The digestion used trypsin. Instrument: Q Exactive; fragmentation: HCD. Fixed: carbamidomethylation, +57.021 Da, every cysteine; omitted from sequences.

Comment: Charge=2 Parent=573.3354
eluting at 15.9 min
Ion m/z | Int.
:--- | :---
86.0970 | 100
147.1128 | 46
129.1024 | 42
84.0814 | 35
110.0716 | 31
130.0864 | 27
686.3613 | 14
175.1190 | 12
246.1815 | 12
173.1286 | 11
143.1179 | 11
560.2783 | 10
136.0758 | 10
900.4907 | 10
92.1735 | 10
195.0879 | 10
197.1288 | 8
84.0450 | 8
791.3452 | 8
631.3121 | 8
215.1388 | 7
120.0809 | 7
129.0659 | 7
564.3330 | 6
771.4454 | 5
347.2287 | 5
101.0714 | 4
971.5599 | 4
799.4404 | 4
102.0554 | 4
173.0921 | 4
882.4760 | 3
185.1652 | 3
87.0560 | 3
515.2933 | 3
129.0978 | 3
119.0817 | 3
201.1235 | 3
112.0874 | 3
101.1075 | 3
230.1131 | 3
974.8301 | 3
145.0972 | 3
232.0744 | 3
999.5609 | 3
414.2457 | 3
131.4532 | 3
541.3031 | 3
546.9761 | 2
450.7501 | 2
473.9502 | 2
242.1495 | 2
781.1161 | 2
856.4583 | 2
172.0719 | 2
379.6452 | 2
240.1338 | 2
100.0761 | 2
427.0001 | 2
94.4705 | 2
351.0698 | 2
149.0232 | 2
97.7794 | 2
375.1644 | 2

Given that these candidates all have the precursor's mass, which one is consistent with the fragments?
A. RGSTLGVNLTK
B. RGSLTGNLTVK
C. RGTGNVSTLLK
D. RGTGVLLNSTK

RGSLTGNLTVK, choice B. b and y ions with a match: 3 for A, 10 for B, 2 for C and 2 for D.

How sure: almost certain, 99%
Fragment matches:
imm(K-NH3)	84.0814
imm(L/I)	86.0970
imm(N)	87.0560
imm(K)	101.1075
imm(R-NH3)	112.0874
y1-H2O	129.1024
y1-NH3	130.0864
y1	147.1128
int. GN	172.0719
int. SL-CO	173.1286
int. LT-H2O	197.1288
int. SL	201.1235
int. LT	215.1388
y2	246.1815
y3	347.2287
b4	414.2457
b9^2+	450.7501
b5	515.2933
parent-H2O^2+	564.3330
b7	686.3613
a8	771.4454
b8	799.4404
b9-H2O	882.4760
b9	900.4907
y10-H2O	971.5599
b10	999.5609
Probably mixed in: GALDCAGVNDR [z=2] - b2 129.0659, y1 175.1190, b3 242.1495, y5 560.2783, y6 631.3121, y7 791.3452